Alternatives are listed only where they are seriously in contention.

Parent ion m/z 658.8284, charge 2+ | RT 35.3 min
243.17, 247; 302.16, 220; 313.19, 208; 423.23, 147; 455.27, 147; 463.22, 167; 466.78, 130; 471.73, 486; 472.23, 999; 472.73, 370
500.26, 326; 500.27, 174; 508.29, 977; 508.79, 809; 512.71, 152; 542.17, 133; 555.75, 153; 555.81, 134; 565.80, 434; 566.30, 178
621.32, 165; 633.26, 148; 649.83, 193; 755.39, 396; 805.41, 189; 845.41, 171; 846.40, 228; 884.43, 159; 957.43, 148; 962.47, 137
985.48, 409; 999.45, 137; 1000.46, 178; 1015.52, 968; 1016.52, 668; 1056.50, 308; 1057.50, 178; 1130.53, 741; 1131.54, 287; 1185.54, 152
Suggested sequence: SVDPLDRAMAEL
Reliability: very high, 99%
Also possible: none found
Molecular formula: C55H93N15O20S
Calculated mass: 1315.6442 Da
Error: -1.5 ppm
Share of listed intensity explained: 50%
Backbone bonds with an ion: 7 of 11
Protein's organism: Homo sapiens
Order not shown by the fragments: S1-V2, P4-L5, D6-A8
Fragment annotation:
463.22  y4
805.41  y7 +DRA
1015.52  y9 +PL
508.29  y9^2+
1130.53  y10 +D
565.80  y10^2+
302.16  b3 +SVD
985.48  b9
1056.50  b10 +A
1185.54  b11 +E
243.17  y2-18
957.43  a9
649.83  prec-18^2+
1016.52  y9 isotope
1057.50  b10 isotope
1131.54  y10 isotope

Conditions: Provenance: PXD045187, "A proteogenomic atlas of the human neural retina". The sample was sourced from Homo sapiens. The sample: material: neural retina; clinical group: healthy (no visual impairment). Protease used: chymotrypsin. MS/MS acquired on timsTOF Pro 2. Expect fragment mass errors of up to 0.5 m/z.